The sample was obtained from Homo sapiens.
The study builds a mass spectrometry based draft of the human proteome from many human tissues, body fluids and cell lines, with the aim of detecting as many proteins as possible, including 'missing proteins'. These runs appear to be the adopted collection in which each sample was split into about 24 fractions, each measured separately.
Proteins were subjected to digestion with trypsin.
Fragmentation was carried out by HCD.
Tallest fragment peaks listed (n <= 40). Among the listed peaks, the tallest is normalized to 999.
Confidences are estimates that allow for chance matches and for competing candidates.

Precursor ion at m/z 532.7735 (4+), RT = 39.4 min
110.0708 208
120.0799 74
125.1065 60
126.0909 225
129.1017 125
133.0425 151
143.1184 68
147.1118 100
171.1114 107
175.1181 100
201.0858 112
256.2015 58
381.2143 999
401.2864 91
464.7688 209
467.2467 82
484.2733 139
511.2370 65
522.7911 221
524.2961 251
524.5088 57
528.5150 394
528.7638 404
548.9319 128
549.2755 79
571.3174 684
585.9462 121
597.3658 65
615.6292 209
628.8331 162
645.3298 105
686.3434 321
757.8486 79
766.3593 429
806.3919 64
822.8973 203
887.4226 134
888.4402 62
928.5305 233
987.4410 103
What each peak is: y1 at 175.1181; y3 at 401.2864; y8++ at 522.7911; y9++ at 571.3174; y9+++ at 381.2143; y10++ at 628.8331; y11++ at 686.3434; y12++ at 766.3593; y12+++ at 511.2370; y13++ at 822.8973; y13+++ at 548.9319; y14++ at 887.4226; y15+++ at 615.6292; b1 at 171.1114; b4 at 484.2733; b8 at 987.4410; y12-NH3++ at 757.8486; b4-NH3 at 467.2467; a1 at 143.1184; a2 at 256.2015; precursor-NH3++++ at 528.5150; internal AE at 201.0858; immonium C(cam) at 133.0425; precursor-NH3++++ M+1 at 528.7638
Possible identities:
* [Acetyl]-KIAELC[Carbamidomethyl]DDPKERDDILR | 99%
Calculated mass: 2127.0630 Da
Mass error: +0.9 ppm
Intensity explained: 73%
Bond coverage: 11 of 16
Species: Homo sapiens
Observed mass: 2127.065 Da
Residues whose order the peaks leave open: K10-D14